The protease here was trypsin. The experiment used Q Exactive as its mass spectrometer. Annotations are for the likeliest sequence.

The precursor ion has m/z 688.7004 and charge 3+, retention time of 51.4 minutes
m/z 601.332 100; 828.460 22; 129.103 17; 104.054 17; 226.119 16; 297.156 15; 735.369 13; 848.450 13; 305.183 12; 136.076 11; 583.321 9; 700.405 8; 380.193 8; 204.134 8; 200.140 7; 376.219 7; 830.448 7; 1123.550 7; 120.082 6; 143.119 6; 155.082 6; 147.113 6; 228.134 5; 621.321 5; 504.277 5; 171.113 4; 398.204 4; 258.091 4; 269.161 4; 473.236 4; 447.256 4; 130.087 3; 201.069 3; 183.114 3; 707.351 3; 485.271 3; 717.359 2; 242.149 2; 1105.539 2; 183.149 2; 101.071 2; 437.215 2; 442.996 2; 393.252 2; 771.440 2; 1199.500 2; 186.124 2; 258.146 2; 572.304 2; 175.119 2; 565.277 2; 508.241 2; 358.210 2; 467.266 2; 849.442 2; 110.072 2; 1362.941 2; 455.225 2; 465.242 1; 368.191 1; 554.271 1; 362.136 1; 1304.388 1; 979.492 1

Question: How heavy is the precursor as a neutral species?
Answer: 2063.079 Da, the result of (m/z minus 1.00728) times 3.

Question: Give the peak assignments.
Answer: 104.05 imm(M), 129.10 y(1)-H2O, 130.09 y(1)-NH3, 136.08 imm(Y), 143.12 GI-CO internal, 147.11 y(1), 155.08 PG internal, 171.11 GI internal, 186.12 y(2)-H2O, 200.14 a(2), 204.13 y(2), 226.12 PGA internal, 228.13 b(2), 242.15 IGA internal, 258.15 KE internal, 297.16 PGAA internal, 305.18 y(3), 358.21 y(4)-H2O, 368.19 b(6)++, 376.22 y(4), 398.20 PGAAT internal, 447.26 y(5), 455.23 PGAATG internal, 467.27 b(4)-H2O, 485.27 b(4), 504.28 y(6), 508.24 KESY internal, 572.30 b(5), 583.32 y(7)-H2O, 601.33 y(7), 700.41 y(8), 717.36 b(6)-H2O, 735.37 b(6), 771.44 y(9), 828.46 y(10), 830.45 b(7)-H2O, 848.45 b(7), 979.49 b(8), 1105.54 b(10)-H2O, 1123.55 b(10)

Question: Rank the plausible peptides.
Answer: NLKESYIMSGIGAVPGAATGK (confidence 99%)

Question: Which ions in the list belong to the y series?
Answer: y1, y2, y3, y4, y5, y6, y7, y8, y9 and y10.

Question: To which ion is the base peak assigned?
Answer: It is y(7) at m/z 601.332: the last 7 residues (PGAATGK), charge 1+.